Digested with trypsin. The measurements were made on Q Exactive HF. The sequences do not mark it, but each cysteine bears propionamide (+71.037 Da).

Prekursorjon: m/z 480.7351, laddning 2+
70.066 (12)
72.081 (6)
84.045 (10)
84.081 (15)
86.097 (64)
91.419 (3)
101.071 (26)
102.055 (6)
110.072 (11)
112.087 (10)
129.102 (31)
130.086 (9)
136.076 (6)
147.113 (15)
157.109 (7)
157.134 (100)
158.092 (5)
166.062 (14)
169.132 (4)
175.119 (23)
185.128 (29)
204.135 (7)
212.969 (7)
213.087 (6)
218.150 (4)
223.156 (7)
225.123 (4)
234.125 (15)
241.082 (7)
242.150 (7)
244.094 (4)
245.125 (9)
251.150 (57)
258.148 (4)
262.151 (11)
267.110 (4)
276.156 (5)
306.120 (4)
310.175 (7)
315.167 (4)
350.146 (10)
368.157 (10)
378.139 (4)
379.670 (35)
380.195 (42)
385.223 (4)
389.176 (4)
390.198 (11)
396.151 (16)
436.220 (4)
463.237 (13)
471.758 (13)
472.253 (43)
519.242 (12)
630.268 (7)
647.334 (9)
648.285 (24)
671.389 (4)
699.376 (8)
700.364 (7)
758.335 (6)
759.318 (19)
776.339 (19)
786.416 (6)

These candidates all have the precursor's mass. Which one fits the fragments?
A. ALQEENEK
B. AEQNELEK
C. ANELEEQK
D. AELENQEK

A = ALQEENEK. b and y ions matched: 7 for A, 2 for B, 1 for C and 2 for D.

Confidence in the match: 99%
Ion assignments: a2 (157.134); Imm-L/I (86.097); y6-H2O^2 (379.670); y1-H2O (129.102); b2 (185.128); Imm-Q (101.071); y5 (648.285); y6 (776.339); y6-NH3 (759.318); Imm-K-NH3 (84.081); y1 (147.113); y4 (519.242); y3 (390.198); Imm-E-H2O (84.045); y1-NH3 (130.086); int(LQ) (242.150); y5-H2O (630.268); y6-H2O (758.335); Imm-E (102.055); y2 (276.156); y2-H2O (258.148); int(EN) (244.094)